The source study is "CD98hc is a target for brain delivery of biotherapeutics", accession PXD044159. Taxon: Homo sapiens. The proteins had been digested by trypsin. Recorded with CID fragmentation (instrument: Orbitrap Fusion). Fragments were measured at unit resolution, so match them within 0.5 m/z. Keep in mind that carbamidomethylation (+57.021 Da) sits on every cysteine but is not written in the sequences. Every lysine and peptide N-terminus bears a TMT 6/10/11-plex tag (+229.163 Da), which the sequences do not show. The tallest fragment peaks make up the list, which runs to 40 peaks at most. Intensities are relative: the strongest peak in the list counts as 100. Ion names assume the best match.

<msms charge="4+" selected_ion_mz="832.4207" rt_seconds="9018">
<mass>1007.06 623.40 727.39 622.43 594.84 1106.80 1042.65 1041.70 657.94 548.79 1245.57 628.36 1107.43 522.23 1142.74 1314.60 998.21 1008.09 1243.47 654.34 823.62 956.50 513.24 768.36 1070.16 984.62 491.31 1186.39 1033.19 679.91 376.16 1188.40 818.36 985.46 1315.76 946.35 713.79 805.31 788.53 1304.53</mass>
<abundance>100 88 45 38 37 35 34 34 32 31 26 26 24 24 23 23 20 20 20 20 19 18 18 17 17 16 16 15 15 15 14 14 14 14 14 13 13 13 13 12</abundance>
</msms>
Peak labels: y1 +K (376.16) | y2 +D (491.31) | y3 +Y (654.34) | y7 (1188.40) | y7^2 (594.84) | y8 +G (1245.57) | y8^2 (623.40) | y9^2 +L (679.91) | y15^2 (1007.06) | y16^2 +A (1042.65) | y17^2 +E (1106.80) | y18^2 +A (1142.74) | y19^2 +S (1186.39) | b4 (628.36) | b5 +V (727.39) | b7 +TQ (956.50) | b8^2 +S (522.23) | b10^2 +AE (622.43) | b11 +A (1314.60) | b11^2 (657.94) | b18^2 (1041.70) | b19^2 +G (1070.16) | b11 iso1 (1315.76)
Putative peptide: DLAVVTQSAEAPAEEDLLGPNCYYDK [99%]
Monoisotopic mass: 3325.6430 Da | Share of listed intensity explained: 71% | Bonds covered: 13 of 25 | Protein's organism: Homo sapiens | Precursor neutral mass: 3325.654 Da | Residues the ladder does not order: D1-V4, T6-Q7, P12-L17, P20-Y23